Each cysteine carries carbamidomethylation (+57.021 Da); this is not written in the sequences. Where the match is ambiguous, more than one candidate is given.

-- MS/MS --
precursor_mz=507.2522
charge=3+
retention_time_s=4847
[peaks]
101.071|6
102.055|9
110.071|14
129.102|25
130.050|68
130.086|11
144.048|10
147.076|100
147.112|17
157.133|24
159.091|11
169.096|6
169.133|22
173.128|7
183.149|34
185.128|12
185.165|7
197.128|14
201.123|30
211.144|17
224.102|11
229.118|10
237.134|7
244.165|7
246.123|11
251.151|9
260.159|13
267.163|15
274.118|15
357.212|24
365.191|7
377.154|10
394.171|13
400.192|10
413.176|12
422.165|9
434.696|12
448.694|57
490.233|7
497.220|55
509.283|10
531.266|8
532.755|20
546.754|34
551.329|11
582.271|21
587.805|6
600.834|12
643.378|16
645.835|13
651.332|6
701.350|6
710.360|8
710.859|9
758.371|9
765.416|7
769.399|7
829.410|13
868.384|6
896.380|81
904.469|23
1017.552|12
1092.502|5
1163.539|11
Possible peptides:
1. VHFHCSGAPVAPLQ (prob. 0.99)
Chemical formula: C68H102N20O18S; Calculated monoisotopic mass: 1518.7402 Da; Precursor mass error: -3.5 ppm; Share of listed intensity explained: 55%; Bond coverage: 8 of 13; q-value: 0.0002; Organism: Homo sapiens; Observed mass: 1518.735 Da; Termini: one end was not made by the enzyme; Order taken from the database: V1-H2, F3-G7
Fragment matches:
147.076 → y1
260.159 → y2
357.212 → y3
237.134 → b2
413.176 → b7++
896.380 → b8
448.694 → b8++
497.220 → b9++
1092.502 → b10
546.754 → b10++
1163.539 → b11
582.271 → b11++
130.050 → y1-NH3
868.384 → a8
169.096 → int. AP
169.133 → int. PV-CO
183.149 → int. PL-CO
197.128 → int. PV
211.144 → int. PL
101.071 → Q immonium
110.071 → H immonium

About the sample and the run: Sample origin: Homo sapiens. Sarkosyl-insoluble pellets dissolved in hexafluoroisopropanol, dried, reduced/alkylated in urea, digested with Lys-C then trypsin, desalted on C18/Poros R3 stage tips; label-free LC-MS/MS on Q Exactive Plus Orbitrap. The sample: material: brain; extract: sarkosyl-insoluble fraction; method: label-free LC-MS/MS, Q Exactive Plus. Proteolytic enzyme: trypsin. Acquired with HCD fragmentation.